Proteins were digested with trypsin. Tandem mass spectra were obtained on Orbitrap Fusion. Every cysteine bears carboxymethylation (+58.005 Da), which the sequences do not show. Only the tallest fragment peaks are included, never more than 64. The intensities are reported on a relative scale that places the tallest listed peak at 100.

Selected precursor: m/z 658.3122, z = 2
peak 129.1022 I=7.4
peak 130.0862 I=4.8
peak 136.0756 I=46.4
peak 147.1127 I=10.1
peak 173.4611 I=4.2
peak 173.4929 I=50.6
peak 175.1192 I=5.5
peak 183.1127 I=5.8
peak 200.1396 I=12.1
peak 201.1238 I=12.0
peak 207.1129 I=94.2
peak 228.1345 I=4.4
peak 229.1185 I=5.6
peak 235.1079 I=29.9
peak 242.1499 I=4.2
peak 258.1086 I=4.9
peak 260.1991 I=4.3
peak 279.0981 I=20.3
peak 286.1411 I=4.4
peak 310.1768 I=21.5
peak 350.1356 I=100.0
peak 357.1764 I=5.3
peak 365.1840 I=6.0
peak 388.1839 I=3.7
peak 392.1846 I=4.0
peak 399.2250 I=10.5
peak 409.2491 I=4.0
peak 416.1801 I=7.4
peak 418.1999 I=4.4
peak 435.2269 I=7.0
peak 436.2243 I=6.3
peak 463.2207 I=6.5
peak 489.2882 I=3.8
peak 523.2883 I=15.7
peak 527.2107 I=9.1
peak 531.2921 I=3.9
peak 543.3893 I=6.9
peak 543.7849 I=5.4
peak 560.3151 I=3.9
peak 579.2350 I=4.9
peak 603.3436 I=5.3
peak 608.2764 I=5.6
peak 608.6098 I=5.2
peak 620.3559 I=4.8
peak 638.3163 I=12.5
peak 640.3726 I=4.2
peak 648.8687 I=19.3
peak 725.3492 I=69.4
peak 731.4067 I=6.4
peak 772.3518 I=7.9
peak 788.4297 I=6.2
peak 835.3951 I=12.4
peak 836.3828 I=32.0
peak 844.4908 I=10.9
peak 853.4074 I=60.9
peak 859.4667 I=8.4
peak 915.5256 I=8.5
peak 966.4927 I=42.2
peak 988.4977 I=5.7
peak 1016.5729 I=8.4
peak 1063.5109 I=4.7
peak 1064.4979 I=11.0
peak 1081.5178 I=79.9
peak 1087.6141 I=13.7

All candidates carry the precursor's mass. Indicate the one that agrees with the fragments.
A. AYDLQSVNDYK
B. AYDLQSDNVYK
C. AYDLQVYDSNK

Option: B; peptide: AYDLQSDNVYK. Matched fragment ions of the b and y series: 10 for A, 12 for B and 8 for C.

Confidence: very high
Interpreted peaks: 129.1022 (y1-H2O) | 130.0862 (y1-NH3) | 136.0756 (imm Y) | 147.1127 (y1) | 201.1238 (internal DL-CO) | 207.1129 (a2) | 229.1185 (internal DL) | 235.1079 (b2) | 242.1499 (internal LQ) | 279.0981 (internal YD) | 310.1768 (y2) | 350.1356 (b3) | 357.1764 (internal DLQ) | 392.1846 (internal YDL) | 409.2491 (y3) | 416.1801 (internal SDNV) | 418.1999 (y7-H2O²⁺) | 435.2269 (a4) | 463.2207 (b4) | 523.2883 (y4) | 638.3163 (y5) | 725.3492 (y6) | 835.3951 (y7-H2O) | 836.3828 (y7-NH3) | 853.4074 (y7) | 966.4927 (y8) | 1063.5109 (y9-H2O) | 1064.4979 (y9-NH3) | 1081.5178 (y9)
Likely interfering peptide: QVATALQNLQTK (2+), giving 228.1345 (b2) | 603.3436 (y5) | 731.4067 (y6) | 844.4908 (y7) | 915.5256 (y8) | 1016.5729 (y9) | 1087.6141 (y10)